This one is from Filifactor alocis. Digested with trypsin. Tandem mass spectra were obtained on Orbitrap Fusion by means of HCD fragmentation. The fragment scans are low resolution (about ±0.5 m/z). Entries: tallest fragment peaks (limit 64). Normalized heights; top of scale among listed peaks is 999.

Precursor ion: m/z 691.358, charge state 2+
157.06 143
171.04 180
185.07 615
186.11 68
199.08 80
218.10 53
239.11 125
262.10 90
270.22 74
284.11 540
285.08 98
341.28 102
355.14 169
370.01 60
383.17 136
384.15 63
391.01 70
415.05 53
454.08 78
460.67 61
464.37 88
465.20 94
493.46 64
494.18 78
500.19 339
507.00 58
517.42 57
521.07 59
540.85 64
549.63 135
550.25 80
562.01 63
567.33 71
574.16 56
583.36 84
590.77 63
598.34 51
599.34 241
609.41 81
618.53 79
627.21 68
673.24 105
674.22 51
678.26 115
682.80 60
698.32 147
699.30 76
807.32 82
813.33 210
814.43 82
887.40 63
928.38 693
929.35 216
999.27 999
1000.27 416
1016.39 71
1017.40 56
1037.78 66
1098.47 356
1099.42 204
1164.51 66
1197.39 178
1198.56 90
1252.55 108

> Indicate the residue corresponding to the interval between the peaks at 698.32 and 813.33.
Gap 115.01: aspartate (D), residue mass 115.03.

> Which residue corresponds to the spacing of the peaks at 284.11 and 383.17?
Measured gap 99.06 versus residue mass 99.07: a match to valine (V).

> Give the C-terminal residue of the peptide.
Arginine [R].

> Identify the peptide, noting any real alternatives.
IAVVADDVAHESR
Probability correct: 0.99

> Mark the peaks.
y2 = 262.10, y3 = 391.01, y6 = 698.32, y7 = 813.33, y8 = 928.38, y8(2+) = 465.20, y9 = 999.27, y9(2+) = 500.19, y10 = 1098.47, y10(2+) = 549.63, y11 = 1197.39, b2 = 185.07, b3 = 284.11, b4 = 383.17, a4 = 355.14, a2 or y1-18 = 157.06, y5 or y11(2+) = 599.34, y6 isotope = 699.30, y7 isotope = 814.43, y8 isotope = 929.35, y9 isotope = 1000.27, y10 isotope = 1099.42, y11 isotope = 1198.56

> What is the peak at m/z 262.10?
m/z 262.10: y2, the last 2 residues (SR), charge 1+.

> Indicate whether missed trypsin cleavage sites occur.
There are none.

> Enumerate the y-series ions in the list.
y2, y3, y6, y7, y8, y9, y10 and y11.